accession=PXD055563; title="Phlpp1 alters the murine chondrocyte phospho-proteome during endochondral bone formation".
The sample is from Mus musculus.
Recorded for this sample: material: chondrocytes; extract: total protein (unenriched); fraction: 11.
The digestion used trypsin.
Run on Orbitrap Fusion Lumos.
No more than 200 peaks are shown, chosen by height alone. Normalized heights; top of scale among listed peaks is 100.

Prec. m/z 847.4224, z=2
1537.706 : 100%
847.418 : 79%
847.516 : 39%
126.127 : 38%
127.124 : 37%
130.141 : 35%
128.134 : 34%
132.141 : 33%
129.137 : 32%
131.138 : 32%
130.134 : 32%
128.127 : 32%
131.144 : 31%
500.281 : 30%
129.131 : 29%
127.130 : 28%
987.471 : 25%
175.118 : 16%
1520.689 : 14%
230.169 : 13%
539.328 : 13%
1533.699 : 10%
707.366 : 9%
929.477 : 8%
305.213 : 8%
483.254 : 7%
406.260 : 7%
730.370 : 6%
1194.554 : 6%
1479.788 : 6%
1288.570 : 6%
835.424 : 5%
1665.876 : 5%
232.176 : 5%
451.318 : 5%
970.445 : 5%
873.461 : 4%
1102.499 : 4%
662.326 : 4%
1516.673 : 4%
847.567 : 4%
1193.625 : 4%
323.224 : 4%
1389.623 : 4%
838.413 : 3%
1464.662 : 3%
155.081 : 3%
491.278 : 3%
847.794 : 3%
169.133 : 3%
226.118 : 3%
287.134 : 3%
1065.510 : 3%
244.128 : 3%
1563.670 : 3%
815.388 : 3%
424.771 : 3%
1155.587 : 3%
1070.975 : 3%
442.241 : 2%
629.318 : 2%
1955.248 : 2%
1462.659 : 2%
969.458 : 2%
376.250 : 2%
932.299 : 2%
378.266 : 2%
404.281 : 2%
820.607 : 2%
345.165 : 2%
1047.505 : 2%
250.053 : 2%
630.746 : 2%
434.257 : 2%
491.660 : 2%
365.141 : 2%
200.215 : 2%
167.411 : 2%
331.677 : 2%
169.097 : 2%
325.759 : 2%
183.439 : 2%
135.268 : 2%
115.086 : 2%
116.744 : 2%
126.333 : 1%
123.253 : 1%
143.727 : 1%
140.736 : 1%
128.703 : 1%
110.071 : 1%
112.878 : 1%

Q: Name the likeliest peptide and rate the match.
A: (tmtpro)-TWDQETEPVER
Estimated confidence: secure

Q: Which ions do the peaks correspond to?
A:
| m/z | ion |
|---|---|
| 175.118 | y1 |
| 500.281 | y4 |
| 629.318 | y5 |
| 730.370 | y6 |
| 987.471 | y8 |
| 1102.499 | y9 |
| 1288.570 | y10 |
| 406.260 | b1 |
| 707.366 | b3 |
| 835.424 | b4 |
| 1065.510 | b6 |
| 1194.554 | b7 |
| 287.134 | y2-NH3 |
| 483.254 | y4-NH3 |
| 969.458 | y8-H2O |
| 970.445 | y8-NH3 |
| 1047.505 | b6-H2O |
| 378.266 | a1 |
| 838.413 | precursor-H2O^2 |
| 847.418 | precursor^2 |
| 305.213 | whole tag |
| 126.127 | reporter ion |
| 127.124 | reporter ion |
| 127.130 | reporter ion |
| 128.127 | reporter ion |
| 128.134 | reporter ion |
| 129.131 | reporter ion |
| 129.137 | reporter ion |
| 130.134 | reporter ion |
| 130.141 | reporter ion |
| 131.138 | reporter ion |
| 131.144 | reporter ion |
| 132.141 | reporter ion |

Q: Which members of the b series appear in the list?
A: b1, b3, b4, b6 and b7.

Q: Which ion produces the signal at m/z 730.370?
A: The peak at m/z 730.370 is the ion y6, which here means the last 6 residues (TEPVER), charge 1+.